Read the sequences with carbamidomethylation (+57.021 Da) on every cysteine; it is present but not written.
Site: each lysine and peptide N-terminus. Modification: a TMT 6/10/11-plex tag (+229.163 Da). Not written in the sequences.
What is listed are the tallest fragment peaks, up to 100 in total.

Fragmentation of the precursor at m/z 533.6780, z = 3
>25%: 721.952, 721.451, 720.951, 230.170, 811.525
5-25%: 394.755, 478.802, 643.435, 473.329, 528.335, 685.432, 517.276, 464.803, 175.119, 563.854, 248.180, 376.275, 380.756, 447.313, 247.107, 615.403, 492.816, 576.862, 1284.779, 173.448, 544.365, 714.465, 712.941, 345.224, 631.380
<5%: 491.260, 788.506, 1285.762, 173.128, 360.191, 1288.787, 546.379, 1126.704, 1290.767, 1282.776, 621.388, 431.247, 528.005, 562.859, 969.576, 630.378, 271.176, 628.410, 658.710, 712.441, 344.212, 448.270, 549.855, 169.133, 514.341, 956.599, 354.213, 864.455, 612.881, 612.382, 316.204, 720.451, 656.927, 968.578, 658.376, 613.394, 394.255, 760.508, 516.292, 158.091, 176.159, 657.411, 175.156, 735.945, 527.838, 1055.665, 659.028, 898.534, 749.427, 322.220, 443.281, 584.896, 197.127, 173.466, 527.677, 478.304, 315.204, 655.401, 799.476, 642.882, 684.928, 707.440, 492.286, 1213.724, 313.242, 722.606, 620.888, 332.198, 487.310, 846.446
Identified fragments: y1 +K at 376.275, y2 +P at 473.329, y3 +A at 544.365, y4 +A at 615.403, y5 +V at 714.465, y6 +P at 811.525, y7++ +K at 584.896, y8++ +G at 613.394, y9++ +S at 656.927, b3 +GSG at 431.247, b4 +K at 788.506, b4++ at 394.755, b5++ +P at 443.281, b6++ +V at 492.816, b7 +A at 1055.665, b7++ at 528.335, b8 +A at 1126.704, b8++ at 563.854, b9++ +P at 612.382, a4 at 760.508, precursor-H2O+++ at 527.677, precursor-NH3+++ at 528.005, intact tag at 230.170, b9++ isotope at 612.881
Putative peptide: GSGKPVAAPK
Probability: 95%
Close rivals: none in contention
Calculated monoisotopic mass: 1598.0124 Da; Precursor mass error: -0.2 ppm; Neutral mass: 1598.012 Da; Order not shown by the fragments: none

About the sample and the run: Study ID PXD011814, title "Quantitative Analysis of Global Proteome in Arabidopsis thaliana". organism=Arabidopsis thaliana. Conditions of this sample: material: seedling. Cleavage enzyme: trypsin. Mass spectrometer Q Exactive, fragmentation HCD.